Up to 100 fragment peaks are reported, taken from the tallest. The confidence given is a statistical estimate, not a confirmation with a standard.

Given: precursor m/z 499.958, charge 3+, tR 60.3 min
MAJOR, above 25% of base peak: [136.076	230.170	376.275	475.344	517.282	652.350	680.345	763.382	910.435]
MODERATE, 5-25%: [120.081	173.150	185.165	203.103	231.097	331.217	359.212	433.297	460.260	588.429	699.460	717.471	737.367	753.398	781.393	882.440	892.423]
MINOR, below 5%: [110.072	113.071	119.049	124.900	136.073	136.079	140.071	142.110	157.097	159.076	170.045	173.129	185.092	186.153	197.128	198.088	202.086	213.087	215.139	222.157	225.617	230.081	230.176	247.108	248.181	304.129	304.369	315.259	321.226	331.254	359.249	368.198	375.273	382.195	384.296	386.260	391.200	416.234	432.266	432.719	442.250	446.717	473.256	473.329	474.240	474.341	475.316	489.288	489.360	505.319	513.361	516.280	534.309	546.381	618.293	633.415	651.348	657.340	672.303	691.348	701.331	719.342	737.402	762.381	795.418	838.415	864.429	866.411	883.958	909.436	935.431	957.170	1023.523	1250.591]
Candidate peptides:
- [TMT6plex]-ETGYTELVK[TMT6plex] | 99%
Calculated mass: 1496.8492 Da | Explained intensity: 76% | Backbone bonds with an ion: 8 of 8 | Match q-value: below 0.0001 | Protein match: Aspartyl/asparaginyl beta-hydroxylase (ASPH, Q12797)
Ion assignments:
Y immonium 136.076
internal TG 159.076
internal TE-CO 203.103
internal TE-H2O 213.087
whole tag 230.170
internal TE 231.097
a1+ 331.217
b1+ 359.212
y1-NH3+ 359.249
y1+ 376.275
a2+ 432.266
b2-H2O+ 442.250
b2+ 460.260
y2+ 475.344
a3+ 489.288
b3+ 517.282
y3+ 588.429
a4+ 652.350
b4+ 680.345
y4-H2O+ 699.460
y4+ 717.471
a5+ 753.398
b5-H2O+ 763.382
b5+ 781.393
a6+ 882.440
b6-H2O+ 892.423
b6+ 910.435
b7+ 1023.523

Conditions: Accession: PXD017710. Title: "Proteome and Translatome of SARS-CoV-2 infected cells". The sample under study is from Homo sapiens. Sample details: run type: fraction series; material: cells; fraction: 3. The peptides result from digestion with trypsin. Precursors were fragmented using HCD; instrument: Q Exactive HF.